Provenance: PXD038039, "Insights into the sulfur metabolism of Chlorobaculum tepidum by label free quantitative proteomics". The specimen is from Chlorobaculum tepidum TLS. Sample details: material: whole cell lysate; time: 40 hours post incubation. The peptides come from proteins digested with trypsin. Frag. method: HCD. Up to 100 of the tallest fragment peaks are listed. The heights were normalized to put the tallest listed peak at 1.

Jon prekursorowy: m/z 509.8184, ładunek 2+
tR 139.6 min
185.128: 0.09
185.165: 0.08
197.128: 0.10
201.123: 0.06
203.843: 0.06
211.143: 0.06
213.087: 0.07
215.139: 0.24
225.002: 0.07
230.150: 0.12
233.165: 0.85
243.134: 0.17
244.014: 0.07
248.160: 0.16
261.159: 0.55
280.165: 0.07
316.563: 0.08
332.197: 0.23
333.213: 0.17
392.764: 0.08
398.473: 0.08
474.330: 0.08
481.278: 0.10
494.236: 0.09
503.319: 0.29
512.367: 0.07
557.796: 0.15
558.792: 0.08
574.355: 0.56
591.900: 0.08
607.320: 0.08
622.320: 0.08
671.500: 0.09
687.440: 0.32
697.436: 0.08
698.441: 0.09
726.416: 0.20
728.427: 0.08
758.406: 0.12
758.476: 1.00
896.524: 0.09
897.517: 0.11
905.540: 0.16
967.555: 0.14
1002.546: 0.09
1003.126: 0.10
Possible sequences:
  LFAIAGLSVK (99%)
Modified residues: none; Precursor error: -0.0 ppm; Bond coverage: 6 of 9; Measured neutral mass: 1017.622 Da; Order not shown by the fragments: G6-L7, S8-K10
Assignments: 185.13 -> int(AI), 201.12 -> int(LS), 233.17 -> a2, 261.16 -> b2, 332.20 -> b3, 333.21 -> y3, 503.32 -> y5, 574.36 -> y6, 687.44 -> y7, 758.48 -> y8, 905.54 -> y9
Further peaks fit a co-eluting peptide: AVLEM[Oxidation]AGIHDILTK/3 at m/z 509.61, with 248.16 -> y2, 474.33 -> y4, 726.42 -> y6, 896.52 -> y8, 967.56 -> y9